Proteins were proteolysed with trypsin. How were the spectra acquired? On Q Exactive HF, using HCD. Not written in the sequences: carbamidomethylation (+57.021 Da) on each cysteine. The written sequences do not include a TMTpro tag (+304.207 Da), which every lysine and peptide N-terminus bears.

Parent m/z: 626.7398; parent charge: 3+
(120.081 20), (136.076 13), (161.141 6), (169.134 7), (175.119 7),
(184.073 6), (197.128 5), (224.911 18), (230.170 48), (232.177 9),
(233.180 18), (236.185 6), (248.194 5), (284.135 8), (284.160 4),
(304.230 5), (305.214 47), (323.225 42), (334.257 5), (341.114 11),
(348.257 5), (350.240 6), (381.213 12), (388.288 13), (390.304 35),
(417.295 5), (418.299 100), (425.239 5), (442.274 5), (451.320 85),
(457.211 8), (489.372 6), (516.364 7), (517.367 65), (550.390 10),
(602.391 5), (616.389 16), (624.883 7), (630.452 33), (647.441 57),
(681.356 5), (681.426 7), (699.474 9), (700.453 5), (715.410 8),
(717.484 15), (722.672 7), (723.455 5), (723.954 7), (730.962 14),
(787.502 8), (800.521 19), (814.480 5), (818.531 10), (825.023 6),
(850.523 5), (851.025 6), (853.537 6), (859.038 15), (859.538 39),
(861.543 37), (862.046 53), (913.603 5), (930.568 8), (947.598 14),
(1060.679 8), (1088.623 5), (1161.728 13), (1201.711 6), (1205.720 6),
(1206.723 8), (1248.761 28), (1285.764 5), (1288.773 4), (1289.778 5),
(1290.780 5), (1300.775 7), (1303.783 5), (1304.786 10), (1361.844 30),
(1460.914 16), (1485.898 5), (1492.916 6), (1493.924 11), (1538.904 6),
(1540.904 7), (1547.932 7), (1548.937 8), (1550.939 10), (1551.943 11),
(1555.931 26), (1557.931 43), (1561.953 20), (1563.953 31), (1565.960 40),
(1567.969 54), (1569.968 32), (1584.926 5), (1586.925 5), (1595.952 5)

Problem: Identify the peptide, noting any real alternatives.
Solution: LVLSTLSGRPVK (confidence 99%)

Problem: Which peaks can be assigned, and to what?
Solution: 418.299 is b1, 451.320 is y1, 517.367 is b2, 647.441 is y3, 305.214 is cleaved tag, 390.304 is a1, 630.452 is b3, 1361.844 is y10, 1248.761 is y9, 800.521 is b5-H2O, 1460.914 is y11, 616.389 is b9++, 717.484 is b4, 730.962 is y11++, 947.598 is y6, 1161.728 is y8, 550.390 is y2, 818.531 is b5, 699.474 is b4-H2O, 930.568 is y6-NH3, 1060.679 is y7, 681.426 is y10++, 624.883 is y9++, 489.372 is a2, 913.603 is b6-H2O

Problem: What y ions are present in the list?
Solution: y1, y2, y3, y6, y7, y8, y9, y10 and y11.

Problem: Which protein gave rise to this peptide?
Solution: RNA 3'-terminal phosphate cyclase-like protein (Rcl1, Q9JJT0), residues 20 to 31.